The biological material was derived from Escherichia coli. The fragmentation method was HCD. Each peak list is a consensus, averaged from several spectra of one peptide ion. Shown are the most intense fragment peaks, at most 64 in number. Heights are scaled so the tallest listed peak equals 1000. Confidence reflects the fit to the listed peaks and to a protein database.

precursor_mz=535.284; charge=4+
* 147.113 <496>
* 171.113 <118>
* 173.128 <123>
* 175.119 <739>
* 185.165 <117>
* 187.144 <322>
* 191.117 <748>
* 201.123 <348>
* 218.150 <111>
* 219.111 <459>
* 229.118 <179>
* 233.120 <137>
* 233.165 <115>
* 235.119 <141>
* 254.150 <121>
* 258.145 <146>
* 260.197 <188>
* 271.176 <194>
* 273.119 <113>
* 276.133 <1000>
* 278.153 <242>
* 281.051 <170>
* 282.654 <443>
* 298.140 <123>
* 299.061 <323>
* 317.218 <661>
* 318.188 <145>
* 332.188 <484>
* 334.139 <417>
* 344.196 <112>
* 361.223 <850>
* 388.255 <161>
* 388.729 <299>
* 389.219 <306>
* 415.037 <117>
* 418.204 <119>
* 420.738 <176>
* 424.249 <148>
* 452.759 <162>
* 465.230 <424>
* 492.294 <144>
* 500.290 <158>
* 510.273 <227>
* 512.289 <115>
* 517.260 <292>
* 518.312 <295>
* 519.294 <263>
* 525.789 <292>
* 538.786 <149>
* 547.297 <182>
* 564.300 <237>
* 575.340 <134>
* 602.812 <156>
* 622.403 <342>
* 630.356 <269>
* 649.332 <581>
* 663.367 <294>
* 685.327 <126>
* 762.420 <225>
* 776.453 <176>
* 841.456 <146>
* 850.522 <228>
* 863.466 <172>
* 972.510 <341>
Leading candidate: RNGHVVIAGDGQATLGNTVMK [99%]
PTMs: none
Molecular formula: C89H152N30O29S
Monoisotopic mass: 2137.1062 Da
Matched intensity: 30%
Backbone bonds with an ion: 14 of 20
From protein: ATP-dependent protease subunit HslV (hslV, P0A7B8)
Protein's organism: Escherichia coli
Residues whose order the peaks leave open: R1-H4, G16-V19
Fragment annotation:
147.113	y1
233.120	b4++
273.119	GNT internal
278.153	y2
282.654	b5++
332.188	b6++
388.729	b7++
424.249	b8++
452.759	b9++
465.230	b4
510.273	b10++
538.786	b11++
564.300	b5
602.812	b12++
649.332	y6
663.367	b6
762.420	y7
776.453	b7
863.466	y8